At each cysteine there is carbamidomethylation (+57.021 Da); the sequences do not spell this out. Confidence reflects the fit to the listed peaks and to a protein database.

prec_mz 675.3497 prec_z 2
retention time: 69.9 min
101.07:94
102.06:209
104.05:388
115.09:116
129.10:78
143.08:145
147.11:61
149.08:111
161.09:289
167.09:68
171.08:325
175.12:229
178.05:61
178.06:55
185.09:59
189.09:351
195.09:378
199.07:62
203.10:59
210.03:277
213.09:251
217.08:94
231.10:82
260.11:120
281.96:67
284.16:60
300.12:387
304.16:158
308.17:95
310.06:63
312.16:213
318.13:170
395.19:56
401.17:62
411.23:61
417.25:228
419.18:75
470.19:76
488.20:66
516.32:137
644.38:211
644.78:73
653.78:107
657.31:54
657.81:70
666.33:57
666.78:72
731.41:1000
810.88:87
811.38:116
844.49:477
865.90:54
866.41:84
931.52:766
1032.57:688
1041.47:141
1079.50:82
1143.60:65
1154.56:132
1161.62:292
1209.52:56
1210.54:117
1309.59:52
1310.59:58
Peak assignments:
101.07: immonium Q
102.06: immonium E
161.09: a2
171.08: b2-H2O
175.12: y1
189.09: b2
199.07: internal SE-H2O
203.10: internal ET-CO
213.09: internal ET-H2O
217.08: internal SE
231.10: internal ET
300.12: b3-H2O
304.16: y2
318.13: b3
401.17: b4-H2O
417.25: y3
419.18: b4
488.20: b5-H2O
516.32: y4
644.38: y5
731.41: y6
844.49: y7
931.52: y8
1032.57: y9
1143.60: y10-H2O
1161.62: y10
Shortlist: {"TSETSLSQVIER": "99%"}
Share of listed intensity explained: 63% | Bonds covered: 10 of 11 | Precursor neutral mass: 1348.685 Da

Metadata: The digestion used trypsin. Recorded on Q Exactive.